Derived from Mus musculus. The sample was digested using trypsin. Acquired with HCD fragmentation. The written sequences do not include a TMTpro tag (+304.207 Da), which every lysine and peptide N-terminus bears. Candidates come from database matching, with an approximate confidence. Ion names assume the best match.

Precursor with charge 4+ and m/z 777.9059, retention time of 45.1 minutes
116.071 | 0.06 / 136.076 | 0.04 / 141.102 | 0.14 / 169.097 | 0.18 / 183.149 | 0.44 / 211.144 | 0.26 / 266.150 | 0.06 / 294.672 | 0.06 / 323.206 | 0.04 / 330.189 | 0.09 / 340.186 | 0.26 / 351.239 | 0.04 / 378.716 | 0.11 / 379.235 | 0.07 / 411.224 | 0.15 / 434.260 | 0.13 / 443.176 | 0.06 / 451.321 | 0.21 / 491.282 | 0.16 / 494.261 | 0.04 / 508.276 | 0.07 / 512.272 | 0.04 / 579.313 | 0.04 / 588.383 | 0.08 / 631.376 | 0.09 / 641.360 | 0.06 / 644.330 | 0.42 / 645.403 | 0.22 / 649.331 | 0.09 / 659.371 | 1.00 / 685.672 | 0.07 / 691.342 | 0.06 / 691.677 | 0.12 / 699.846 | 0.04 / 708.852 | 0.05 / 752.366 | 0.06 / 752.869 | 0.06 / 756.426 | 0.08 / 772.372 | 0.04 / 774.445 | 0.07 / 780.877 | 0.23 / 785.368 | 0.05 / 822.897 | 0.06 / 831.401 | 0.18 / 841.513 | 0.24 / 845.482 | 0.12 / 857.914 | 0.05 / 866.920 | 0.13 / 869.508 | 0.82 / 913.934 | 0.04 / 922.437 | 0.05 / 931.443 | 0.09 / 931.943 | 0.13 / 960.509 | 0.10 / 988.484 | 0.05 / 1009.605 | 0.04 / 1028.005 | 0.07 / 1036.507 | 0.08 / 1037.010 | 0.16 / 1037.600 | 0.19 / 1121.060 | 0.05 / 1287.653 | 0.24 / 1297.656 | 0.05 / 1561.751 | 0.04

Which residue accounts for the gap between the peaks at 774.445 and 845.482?
The spacing comes out at 71.037. That corresponds to alanine (A), residue mass 71.037.

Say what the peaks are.
internal-PA-CO 141.102 | internal-PA 169.097 | internal-PI-CO 183.149 | internal-PI 211.144 | internal-PAP 266.150 | y(3)++ 323.206 | internal-PLE 340.186 | y(4)-H2O++ 378.716 | internal-PAPI 379.235 | internal-APLE 411.224 | b(1) 434.260 | internal-PTED 443.176 | y(1) 451.321 | b(2) 491.282 | internal-PAPLE 508.276 | internal-PLEAT 512.272 | internal-PAPLEA 579.313 | y(2) 588.383 | a(4) 631.376 | b(4)-H2O 641.360 | y(9)++ 644.330 | y(3) 645.403 | b(4) 659.371 | y(17)+++ 691.342 | y(17)+++ 13C 691.677 | y(10)-H2O++ 699.846 | y(10)++ 708.852 | y(11)++ 752.366 | y(11)++ 13C 752.869 | b(5) 756.426 | y(12)-NH3++ 772.372 | y(4) 774.445 | y(12)++ 780.877 | y(13)-NH3++ 822.897 | y(13)++ 831.401 | a(6) 841.513 | y(5) 845.482 | y(14)-H2O++ 857.914 | y(14)++ 866.920 | b(6) 869.508 | y(15)-H2O++ 922.437 | y(15)++ 931.443 | y(15)++ 13C 931.943 | y(6) 960.509 | a(8) 1009.605 | y(17)-NH3++ 1028.005 | y(17)++ 1036.507 | y(17)++ 13C 1037.010 | b(8) 1037.600 | y(9) 1287.653

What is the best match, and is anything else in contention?
#1 EGPAPIPAPLEATGSEPTEDAEGHK, 99%

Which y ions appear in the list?
y1, y2, y3, y4, y5, y6, y9, y10, y11, y12, y13, y14, y15 and y17.

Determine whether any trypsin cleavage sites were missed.
The peptide contains none.